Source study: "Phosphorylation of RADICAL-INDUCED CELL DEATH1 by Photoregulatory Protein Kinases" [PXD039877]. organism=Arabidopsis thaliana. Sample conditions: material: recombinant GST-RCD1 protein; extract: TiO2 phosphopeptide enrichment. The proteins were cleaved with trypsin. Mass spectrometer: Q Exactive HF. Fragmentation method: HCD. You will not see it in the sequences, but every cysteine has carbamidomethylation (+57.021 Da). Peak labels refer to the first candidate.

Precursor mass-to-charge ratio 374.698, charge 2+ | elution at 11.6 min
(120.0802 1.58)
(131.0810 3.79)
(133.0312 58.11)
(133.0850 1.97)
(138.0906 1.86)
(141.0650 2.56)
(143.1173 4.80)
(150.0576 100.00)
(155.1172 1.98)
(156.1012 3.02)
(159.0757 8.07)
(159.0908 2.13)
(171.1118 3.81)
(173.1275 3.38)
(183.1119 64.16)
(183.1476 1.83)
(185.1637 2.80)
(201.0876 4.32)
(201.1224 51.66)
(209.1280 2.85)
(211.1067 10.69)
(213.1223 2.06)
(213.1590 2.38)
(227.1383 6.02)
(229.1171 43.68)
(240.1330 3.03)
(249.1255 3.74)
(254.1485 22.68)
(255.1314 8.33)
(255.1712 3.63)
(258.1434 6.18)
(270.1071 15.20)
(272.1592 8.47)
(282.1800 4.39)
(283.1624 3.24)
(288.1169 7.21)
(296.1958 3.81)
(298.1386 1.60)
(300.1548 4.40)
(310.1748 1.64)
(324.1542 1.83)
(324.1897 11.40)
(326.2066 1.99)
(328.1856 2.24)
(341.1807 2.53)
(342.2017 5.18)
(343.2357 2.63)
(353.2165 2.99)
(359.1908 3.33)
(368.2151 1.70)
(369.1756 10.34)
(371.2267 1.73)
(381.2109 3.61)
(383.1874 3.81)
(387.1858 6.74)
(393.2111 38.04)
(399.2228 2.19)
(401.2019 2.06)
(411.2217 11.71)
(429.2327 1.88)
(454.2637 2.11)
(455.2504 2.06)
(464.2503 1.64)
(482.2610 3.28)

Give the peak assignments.
y1 (150.06), a2 (201.12), b2-H2O (211.11), b2 (229.12), internal-SAV-H2O (240.13), y2 (249.13), internal-LSA-H2O (254.15), internal-SAV (258.14), internal-LSA (272.16), b3-H2O (324.19), b3 (342.20), internal-VLSA (371.23), b4-H2O (411.22), b4 (429.23), b5-H2O (482.26)

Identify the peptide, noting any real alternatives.
1. EVLSAVM [fairly high]

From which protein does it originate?
Inactive poly [ADP-ribose] polymerase RCD1 (RCD1, Q8RY59), residues 338 to 344; number of other genes with the same peptide: 8.

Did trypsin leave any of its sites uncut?
No, none.

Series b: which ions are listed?
b2, b3 and b4.

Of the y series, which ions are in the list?
y1 and y2.